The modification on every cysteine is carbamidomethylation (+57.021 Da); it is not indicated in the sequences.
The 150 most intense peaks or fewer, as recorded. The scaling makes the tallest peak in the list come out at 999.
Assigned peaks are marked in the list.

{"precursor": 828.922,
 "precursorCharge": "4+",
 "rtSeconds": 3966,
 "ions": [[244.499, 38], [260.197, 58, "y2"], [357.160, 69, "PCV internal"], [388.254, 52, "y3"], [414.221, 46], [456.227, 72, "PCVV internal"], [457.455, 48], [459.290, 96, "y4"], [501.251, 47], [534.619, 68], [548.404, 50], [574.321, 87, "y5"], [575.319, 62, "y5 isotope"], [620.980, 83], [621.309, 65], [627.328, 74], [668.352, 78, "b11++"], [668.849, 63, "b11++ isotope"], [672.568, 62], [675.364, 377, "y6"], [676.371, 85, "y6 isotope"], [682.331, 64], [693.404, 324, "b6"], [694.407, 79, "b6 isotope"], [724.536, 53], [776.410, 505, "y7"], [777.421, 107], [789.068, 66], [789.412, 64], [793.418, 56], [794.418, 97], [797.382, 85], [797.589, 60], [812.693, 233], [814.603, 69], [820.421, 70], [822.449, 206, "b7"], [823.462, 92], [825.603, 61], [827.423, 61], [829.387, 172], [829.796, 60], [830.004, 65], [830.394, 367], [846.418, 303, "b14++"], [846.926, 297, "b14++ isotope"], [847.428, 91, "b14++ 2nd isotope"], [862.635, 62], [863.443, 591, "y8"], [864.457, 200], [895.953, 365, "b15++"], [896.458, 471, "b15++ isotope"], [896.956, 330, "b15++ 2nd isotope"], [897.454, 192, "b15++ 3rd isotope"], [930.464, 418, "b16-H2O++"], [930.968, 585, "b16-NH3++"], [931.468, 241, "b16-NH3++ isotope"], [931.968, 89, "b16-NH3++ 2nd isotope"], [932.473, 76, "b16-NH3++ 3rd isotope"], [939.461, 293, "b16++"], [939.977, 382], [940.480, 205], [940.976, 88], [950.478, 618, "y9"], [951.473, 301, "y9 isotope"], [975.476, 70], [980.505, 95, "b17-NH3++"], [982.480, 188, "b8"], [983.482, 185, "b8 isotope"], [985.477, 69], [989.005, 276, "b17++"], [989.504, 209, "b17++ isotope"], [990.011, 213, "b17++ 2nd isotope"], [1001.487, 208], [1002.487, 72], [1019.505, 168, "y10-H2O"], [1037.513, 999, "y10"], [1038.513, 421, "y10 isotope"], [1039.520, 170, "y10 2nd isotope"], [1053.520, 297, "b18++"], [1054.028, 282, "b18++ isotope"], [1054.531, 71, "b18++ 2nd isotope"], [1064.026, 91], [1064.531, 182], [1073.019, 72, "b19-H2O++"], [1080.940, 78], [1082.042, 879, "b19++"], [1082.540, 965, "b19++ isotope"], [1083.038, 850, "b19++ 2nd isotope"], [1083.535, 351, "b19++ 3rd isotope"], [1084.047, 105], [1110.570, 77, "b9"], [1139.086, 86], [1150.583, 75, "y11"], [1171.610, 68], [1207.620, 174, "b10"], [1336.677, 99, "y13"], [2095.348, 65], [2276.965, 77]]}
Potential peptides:
* (-17.03)-QNLRVVECKPQPCVVSVEGLSSSTTDAQLK (secure, 99%)
Formula: C139H234N40O49S2
Matched intensity: 76%
Backbone bonds with an ion: 21 of 29
Species: Homo sapiens
Order taken from the database: Q1-V6, P12-V14, L29-K30

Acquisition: Species sampled: Homo sapiens. Protein digestion was performed with trypsin. Fragment ions were generated by HCD.